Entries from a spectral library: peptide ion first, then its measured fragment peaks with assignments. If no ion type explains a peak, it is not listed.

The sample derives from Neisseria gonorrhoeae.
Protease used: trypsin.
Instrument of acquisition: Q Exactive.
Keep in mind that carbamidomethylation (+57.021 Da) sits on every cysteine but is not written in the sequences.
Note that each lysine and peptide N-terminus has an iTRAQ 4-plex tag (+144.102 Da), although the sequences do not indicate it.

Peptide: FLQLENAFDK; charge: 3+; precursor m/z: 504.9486
m/z 120.081 (267)(immonium F) m/z 145.108 (190)(cleaved tag) m/z 158.092 (44)(internal-NA-CO) m/z 186.087 (26)(internal-NA) m/z 215.139 (14)(internal-LE-CO)
m/z 225.124 (15)(internal-LE-H2O) m/z 226.082 (59)(internal-EN-H2O) m/z 242.150 (17)(internal-LQ) m/z 243.133 (28)(internal-LE) m/z 244.093 (20)(internal-EN)
m/z 264.183 (65)(a1) m/z 274.188 (14)(y1-NH3) m/z 291.215 (887)(y1) m/z 292.178 (258)(b1) m/z 377.267 (30)(a2)
m/z 388.231 (26)(y2-H2O) m/z 389.214 (19)(y2-NH3) m/z 405.262 (238)(b2) m/z 406.241 (498)(y2) m/z 533.321 (1000)(b3)
m/z 553.311 (394)(y3) m/z 618.411 (62)(a4) m/z 624.348 (125)(y4) m/z 629.378 (52)(b4-NH3) m/z 646.404 (311)(b4)
m/z 721.360 (48)(y5-NH3) m/z 738.391 (110)(y5) m/z 747.454 (20)(a5) m/z 775.446 (201)(b5) m/z 889.489 (97)(b6)
m/z 960.531 (75)(b7)
Probability correct: 0.99

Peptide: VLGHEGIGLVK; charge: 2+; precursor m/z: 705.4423
m/z 110.069 (252)(immonium H) m/z 216.186 (209)(a1) m/z 244.180 (293)(b1) m/z 291.217 (1000)(y1) m/z 308.172 (103)(internal-LGH)
m/z 324.132 (77)(internal-GHE) m/z 390.285 (331)(y2) m/z 414.286 (198)(b3) m/z 445.260 (84)(b8-H2O++) m/z 503.375 (74)(y3)
m/z 523.351 (282)(a4) m/z 551.347 (131)(b4) m/z 560.392 (502)(y4) m/z 583.868 (76)(y10++) m/z 680.388 (207)(b5)
m/z 730.495 (433)(y6) m/z 737.413 (189)(b6) m/z 859.541 (338)(y7) m/z 907.519 (159)(b8) m/z 996.606 (117)(y8)
m/z 1053.631 (277)(y9) m/z 1119.683 (95)(b10) m/z 1166.714 (247)(y10)
Probability correct: 0.99

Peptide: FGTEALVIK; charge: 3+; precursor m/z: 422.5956
m/z 120.081 (21)(immonium F) m/z 145.109 (162)(cleaved tag) m/z 157.134 (11)(internal-AL-CO) m/z 185.128 (11)(internal-AL) m/z 185.165 (89)(internal-LV-CO)
m/z 213.160 (12)(internal-LV) m/z 264.183 (43)(a1) m/z 274.186 (16)(y1-NH3) m/z 291.215 (1000)(y1) m/z 292.178 (122)(b1)
m/z 349.198 (31)(b2) m/z 404.299 (868)(y2) m/z 432.236 (297)(b3-H2O) m/z 450.247 (140)(b3) m/z 503.368 (271)(y3)
m/z 551.294 (161)(a4) m/z 561.278 (132)(b4-H2O) m/z 579.289 (954)(b4) m/z 616.450 (16)(y4) m/z 622.331 (84)(a5)
m/z 632.315 (67)(b5-H2O) m/z 650.326 (843)(b5) m/z 735.416 (54)(a6) m/z 763.412 (120)(b6)
Probability correct: 0.99

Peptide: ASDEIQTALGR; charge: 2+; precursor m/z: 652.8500
m/z 112.087 (22)(immonium R-NH3) m/z 145.109 (152)(cleaved tag) m/z 158.092 (55)(y1-NH3) m/z 175.119 (157)(y1) m/z 188.152 (89)(a1)
m/z 215.113 (29)(y2-NH3) m/z 216.147 (65)(b1) m/z 232.141 (172)(y2) m/z 328.198 (27)(y3-NH3) m/z 332.109 (26)(internal-SDE)
m/z 345.226 (87)(y3) m/z 416.262 (58)(y4) m/z 418.206 (260)(b3) m/z 517.307 (60)(y5) m/z 519.253 (34)(a4)
m/z 547.249 (237)(b4) m/z 628.342 (28)(y6-NH3) m/z 645.369 (109)(y6) m/z 660.331 (122)(b5) m/z 758.453 (115)(y7)
m/z 788.389 (63)(b6) m/z 869.488 (32)(y8-H2O) m/z 871.426 (75)(b7-H2O) m/z 887.495 (294)(y8) m/z 1089.555 (343)(y10)
m/z 1304.694 (1000)(parent)
Probability correct: 0.99